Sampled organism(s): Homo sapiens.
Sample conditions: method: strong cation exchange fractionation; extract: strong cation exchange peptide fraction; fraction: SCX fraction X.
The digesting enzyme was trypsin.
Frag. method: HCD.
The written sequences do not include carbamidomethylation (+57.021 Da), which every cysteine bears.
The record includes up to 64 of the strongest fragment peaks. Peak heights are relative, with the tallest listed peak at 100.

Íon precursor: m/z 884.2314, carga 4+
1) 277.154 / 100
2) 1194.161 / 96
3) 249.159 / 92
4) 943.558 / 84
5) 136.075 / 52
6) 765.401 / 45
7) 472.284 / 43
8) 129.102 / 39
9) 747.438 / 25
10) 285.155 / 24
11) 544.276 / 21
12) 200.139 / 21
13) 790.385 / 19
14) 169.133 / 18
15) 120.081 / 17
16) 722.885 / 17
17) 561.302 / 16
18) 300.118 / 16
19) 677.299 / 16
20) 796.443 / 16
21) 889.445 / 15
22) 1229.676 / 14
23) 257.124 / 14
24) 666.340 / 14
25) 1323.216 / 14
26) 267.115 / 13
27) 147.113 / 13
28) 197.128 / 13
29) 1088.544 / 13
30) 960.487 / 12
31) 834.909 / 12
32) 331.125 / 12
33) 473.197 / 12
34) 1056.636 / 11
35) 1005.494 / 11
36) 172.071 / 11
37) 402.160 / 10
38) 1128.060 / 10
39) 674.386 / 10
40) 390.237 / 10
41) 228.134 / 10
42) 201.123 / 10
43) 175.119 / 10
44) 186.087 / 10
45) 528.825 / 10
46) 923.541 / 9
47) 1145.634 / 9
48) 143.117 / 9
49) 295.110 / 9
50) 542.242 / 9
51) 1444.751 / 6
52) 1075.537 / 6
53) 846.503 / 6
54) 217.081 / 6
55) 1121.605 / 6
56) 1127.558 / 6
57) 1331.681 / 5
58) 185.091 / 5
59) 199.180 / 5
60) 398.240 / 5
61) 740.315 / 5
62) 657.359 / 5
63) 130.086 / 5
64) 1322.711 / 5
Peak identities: 147.113 -> y(1) | 747.438 -> y(7) | 846.503 -> y(8) | 943.558 -> y(9) | 472.284 -> y(9)²⁺ | 1056.636 -> y(10) | 528.825 -> y(10)²⁺ | 923.541 -> y(17)²⁺ | 1145.634 -> y(21)²⁺ | 1194.161 -> y(22)²⁺ | 796.443 -> y(22)³⁺ | 1229.676 -> y(23)²⁺ | 277.154 -> b(2) | 390.237 -> b(3) | 561.302 -> b(5) | 674.386 -> b(6) | 1075.537 -> b(10) | 129.102 -> y(1)-H2O | 130.086 -> y(1)-NH3 | 544.276 -> b(5)-NH3 | 657.359 -> b(6)-NH3 | 249.159 -> a(2) | 169.133 -> int. PV-CO | 172.071 -> int. GN | 185.091 -> int. PS | 186.087 -> int. NA | 197.128 -> int. PV | 200.139 -> int. AK | 201.123 -> int. LS | 217.081 -> int. SE | 228.134 -> int. NL | 257.124 -> int. NAA | 285.155 -> int. IGN | 300.118 -> int. PSD | 331.125 -> int. SEN | 398.240 -> int. IGNL | 402.160 -> int. SENA | 542.242 -> int. PSDLE | 120.081 -> imm. F | 136.075 -> imm. Y
Candidate: LYIGNLSENAAPSDLESIFKDAKIPVSGPFLVK isolated at M+1
Reliability: 90%
Elemental formula: C163H258N38O49; Protein's organism: Homo sapiens; Observed mass: 3532.896 Da (M+1 peak); Order taken from the database: L1-Y2, G4-N5, S7-A10, S13-E16, S17-K23, S27-V32